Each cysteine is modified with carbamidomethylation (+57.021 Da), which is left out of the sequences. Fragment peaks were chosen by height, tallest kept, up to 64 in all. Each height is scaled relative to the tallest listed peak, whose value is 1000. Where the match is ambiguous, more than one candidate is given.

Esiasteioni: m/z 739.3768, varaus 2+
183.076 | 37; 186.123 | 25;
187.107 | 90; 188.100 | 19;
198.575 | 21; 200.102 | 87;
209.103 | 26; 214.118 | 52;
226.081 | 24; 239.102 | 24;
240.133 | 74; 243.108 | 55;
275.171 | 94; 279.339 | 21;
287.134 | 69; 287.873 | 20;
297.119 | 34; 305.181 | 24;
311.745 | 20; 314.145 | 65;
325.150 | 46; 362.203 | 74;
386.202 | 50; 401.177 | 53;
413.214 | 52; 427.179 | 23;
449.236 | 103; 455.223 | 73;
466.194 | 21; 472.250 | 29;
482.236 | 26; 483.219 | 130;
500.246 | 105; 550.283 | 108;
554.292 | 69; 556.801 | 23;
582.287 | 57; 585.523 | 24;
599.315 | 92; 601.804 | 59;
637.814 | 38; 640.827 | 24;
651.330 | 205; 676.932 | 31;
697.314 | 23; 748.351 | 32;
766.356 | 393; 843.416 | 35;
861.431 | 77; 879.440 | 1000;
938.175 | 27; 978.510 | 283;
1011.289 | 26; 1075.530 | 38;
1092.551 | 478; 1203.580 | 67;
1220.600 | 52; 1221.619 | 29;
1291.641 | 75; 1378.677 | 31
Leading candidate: VSAQNVLDTTSGSAK
Est. probability: 99%
PTMs: none; Formula: C60H104N18O25; Mass error: -2.0 ppm; Matched intensity: 84%; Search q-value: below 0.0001; From protein: Phosphatase 2C-like protein (CTHT_0026620, G0S6L3); Species: Chaetomium thermophilum; Observed mass: 1476.739 Da; Stretches of unproven order: S13-K15
Explained peaks: 305.181 y3; 362.203 y4; 449.236 y5; 550.283 y6; 651.330 y7; 766.356 y8; 879.440 y9; 978.510 y10; 1092.551 y11; 1220.600 y12; 1291.641 y13; 1378.677 y14; 187.107 b2; 386.202 b4; 500.246 b5; 599.315 b6; 748.351 y8-H2O; 861.431 y9-H2O; 1075.530 y11-NH3; 1203.580 y12-NH3; 601.804 y12-H2O++; 637.814 y13-NH3++; 240.133 b3-H2O; 482.236 b5-H2O; 483.219 b5-NH3; 582.287 b6-NH3; 472.250 a5; 186.123 int. NV-CO; 200.102 int. AQ; 214.118 int. NV; 243.108 int. QN; 287.134 int. SAQ; 314.145 int. AQN; 401.177 int. SAQN; 413.214 int. AQNV

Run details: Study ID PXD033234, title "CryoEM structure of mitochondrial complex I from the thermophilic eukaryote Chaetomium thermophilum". Organism: Thermochaetoides thermophila. Conditions of this sample: material: purified mitochondrial complex I. Protease for the digest: trypsin. Spectra were acquired by HCD fragmentation; the instrument was Orbitrap Fusion Lumos.